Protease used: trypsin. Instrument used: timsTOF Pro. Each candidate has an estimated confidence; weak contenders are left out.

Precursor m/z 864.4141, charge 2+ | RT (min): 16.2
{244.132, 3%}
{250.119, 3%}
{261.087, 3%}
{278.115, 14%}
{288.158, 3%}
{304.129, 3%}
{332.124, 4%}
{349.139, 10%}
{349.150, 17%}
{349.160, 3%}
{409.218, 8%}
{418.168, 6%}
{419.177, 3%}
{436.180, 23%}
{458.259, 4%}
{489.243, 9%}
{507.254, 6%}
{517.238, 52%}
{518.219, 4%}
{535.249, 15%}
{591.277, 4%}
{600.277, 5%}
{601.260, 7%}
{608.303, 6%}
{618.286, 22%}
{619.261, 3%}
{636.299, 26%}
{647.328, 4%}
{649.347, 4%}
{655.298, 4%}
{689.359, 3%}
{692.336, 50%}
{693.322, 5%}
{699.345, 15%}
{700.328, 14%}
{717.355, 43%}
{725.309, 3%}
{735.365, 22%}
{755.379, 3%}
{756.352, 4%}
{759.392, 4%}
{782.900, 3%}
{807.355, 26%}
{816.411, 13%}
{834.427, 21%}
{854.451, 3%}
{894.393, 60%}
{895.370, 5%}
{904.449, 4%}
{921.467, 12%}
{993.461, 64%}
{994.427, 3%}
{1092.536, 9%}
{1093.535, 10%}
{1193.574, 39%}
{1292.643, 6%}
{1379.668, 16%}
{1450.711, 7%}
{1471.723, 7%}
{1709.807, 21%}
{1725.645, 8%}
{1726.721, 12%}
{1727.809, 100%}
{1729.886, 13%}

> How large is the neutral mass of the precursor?
The calculation (m/z − 1.00728) × 2 returns 1726.814 Da.

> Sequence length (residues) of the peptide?
A total of 16 residues.

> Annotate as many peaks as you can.
409.218  y3
692.336  y6
807.355  y7
894.393  y8
993.461  y9
1092.536  y10
1193.574  y11
1292.643  y12
1379.668  y13
1450.711  y14
278.115  b2
349.150  b3
436.180  b4
535.249  b5
636.299  b6
735.365  b7
834.427  b8
921.467  b9
261.087  b2-NH3
332.124  b3-NH3
418.168  b4-H2O
517.238  b5-H2O
518.219  b5-NH3
618.286  b6-H2O
717.355  b7-H2O
904.449  b9-NH3
250.119  a2
507.254  a5
608.303  a6
1727.809  precursor
1093.535  y10 isotope

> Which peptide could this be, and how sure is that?
1. NYASVTVVSDPADYAR: 0.99

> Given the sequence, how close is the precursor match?
m/z (calc) = 864.4154; error = -1.5 ppm.

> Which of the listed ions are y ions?
y3, y6, y7, y8, y9, y10, y11, y12, y13 and y14.

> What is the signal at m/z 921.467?
The ion observed at m/z 921.467 is b9. It represents the first 9 residues (NYASVTVVS), charge 1+.